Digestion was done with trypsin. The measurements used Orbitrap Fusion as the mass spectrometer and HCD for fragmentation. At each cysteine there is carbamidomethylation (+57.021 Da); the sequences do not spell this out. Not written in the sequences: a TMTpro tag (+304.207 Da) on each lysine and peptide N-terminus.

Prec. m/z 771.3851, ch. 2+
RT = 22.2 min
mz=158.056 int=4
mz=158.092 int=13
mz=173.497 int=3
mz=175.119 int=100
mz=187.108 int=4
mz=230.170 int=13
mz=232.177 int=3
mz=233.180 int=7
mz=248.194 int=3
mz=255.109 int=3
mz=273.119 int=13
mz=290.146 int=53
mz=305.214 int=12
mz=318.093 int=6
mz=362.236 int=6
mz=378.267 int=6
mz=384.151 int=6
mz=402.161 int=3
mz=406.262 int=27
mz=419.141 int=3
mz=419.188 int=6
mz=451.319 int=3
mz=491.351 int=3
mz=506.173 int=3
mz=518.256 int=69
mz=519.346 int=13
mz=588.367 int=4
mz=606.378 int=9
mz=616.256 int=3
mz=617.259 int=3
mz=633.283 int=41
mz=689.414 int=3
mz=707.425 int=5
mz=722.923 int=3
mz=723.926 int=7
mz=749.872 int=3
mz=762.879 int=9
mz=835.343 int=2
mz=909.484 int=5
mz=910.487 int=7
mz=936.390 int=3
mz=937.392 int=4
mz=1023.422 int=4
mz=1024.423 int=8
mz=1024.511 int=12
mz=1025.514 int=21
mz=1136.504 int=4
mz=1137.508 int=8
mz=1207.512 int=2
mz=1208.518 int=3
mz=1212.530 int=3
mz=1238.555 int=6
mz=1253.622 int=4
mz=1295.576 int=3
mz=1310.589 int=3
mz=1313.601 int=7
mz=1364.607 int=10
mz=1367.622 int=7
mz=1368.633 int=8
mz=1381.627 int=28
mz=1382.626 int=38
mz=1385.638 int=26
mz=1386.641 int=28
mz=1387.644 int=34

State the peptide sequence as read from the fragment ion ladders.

Charge 2+ and m/z 771.3851 put the neutral mass of the precursor at 1540.756 Da.

Take water plus a proton (19.018) as the start and read the y series from the C-terminus:
y1 175.119: +156.101 = R
y2 290.146: +115.027 = D
y3 419.188: +129.042 = E
y4 518.256: +99.068 = V
y5 633.283: +115.027 = D
y7 835.343: +202.060 = a gap that fits A + M, or D + S (order open)
y8 936.390: +101.047 = T
y9 1023.422: +87.032 = S
y10 1136.504: +113.082 = L/I
Spacing between the final y ion and MH+: 405.26 = T with the terminal +304.21

b fragments, read from the N-terminus, starting with one proton (1.007):
b1 406.262: +405.255 = T with the terminal +304.21
b2 519.346: +113.084 = L/I
b3 606.378: +87.032 = S
b4 707.425: +101.047 = T
b6 909.484: +202.059 = a gap that fits A + M, or D + S (order open)
b7 1024.511: +115.027 = D

That gives TLST<202.059>DVEDR; these steps do not settle the rest. Read L as L or I.

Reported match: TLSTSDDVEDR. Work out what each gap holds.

202.059 Da is SD, whose residues add up to 202.059.
Its calculated mass is 1540.754 Da, and the precursor gives 1540.756.

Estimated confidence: confident, 99%
Annotated peaks:
158.092	y1-NH3
175.119	y1
273.119	y2-NH3
290.146	y2
305.214	intact tag
318.093	int SDD
378.267	a1
402.161	y3-NH3
406.262	b1
419.141	int TSDD
419.188	y3
491.351	a2
518.256	y4
519.346	b2
588.367	b3-H2O
606.378	b3
616.256	y5-NH3
633.283	y5
689.414	b4-H2O
707.425	b4
835.343	y7
909.484	b6
936.390	y8
1023.422	y9
1024.511	b7
1136.504	y10